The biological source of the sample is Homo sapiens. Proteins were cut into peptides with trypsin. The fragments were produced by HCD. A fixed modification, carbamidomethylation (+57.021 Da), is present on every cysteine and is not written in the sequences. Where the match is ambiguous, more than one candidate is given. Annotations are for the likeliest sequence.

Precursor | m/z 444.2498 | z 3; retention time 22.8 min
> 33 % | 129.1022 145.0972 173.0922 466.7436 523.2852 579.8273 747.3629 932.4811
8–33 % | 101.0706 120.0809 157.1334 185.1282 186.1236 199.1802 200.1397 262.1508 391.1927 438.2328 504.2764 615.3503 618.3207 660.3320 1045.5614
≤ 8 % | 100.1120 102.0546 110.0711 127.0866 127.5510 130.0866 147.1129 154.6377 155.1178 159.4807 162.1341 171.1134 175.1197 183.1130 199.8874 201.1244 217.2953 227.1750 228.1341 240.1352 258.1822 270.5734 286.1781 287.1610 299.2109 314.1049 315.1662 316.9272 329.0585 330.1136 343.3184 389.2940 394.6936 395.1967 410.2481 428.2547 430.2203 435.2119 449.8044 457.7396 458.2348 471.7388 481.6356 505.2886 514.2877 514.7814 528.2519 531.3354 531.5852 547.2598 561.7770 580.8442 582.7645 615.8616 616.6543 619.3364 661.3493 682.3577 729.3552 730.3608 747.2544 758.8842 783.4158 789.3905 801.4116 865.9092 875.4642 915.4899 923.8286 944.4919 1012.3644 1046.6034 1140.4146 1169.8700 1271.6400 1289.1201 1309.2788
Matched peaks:
102.0546	imm(E)
145.0972	a2
157.1334	internal-AI-CO
171.1134	internal-LG
173.0922	b2
175.1197	y1
185.1282	internal-AI
186.1236	internal-GK
199.1802	internal-IL-CO
200.1397	internal-NL-CO
227.1750	internal-IL
228.1341	internal-NL
258.1822	a3
262.1508	y2
286.1781	b3
315.1662	internal-GKE
391.1927	y3
438.2328	y7^2
457.7396	y8-H2O^2
458.2348	y8-NH3^2
466.7436	y8^2
504.2764	y4
523.2852	y9^2
579.8273	y10^2
615.3503	y11^2
618.3207	y5
729.3552	y6-H2O
747.3629	y6
875.4642	y7
932.4811	y8
1045.5614	y9
Best candidate: TAILGKENLESR [almost certain, 99%]
PTMs: none
Chemical formula: C56H99N17O20
Theoretical neutral mass: 1329.7252 Da
Matched intensity: 72%
Cleavages seen: 11 of 11
From protein: Short-chain dehydrogenase/reductase family 9C member 7 (SDR9C7, Q8NEX9)
Protein positions: 207-218
Measured neutral mass: 1329.728 Da
Order taken from the database: none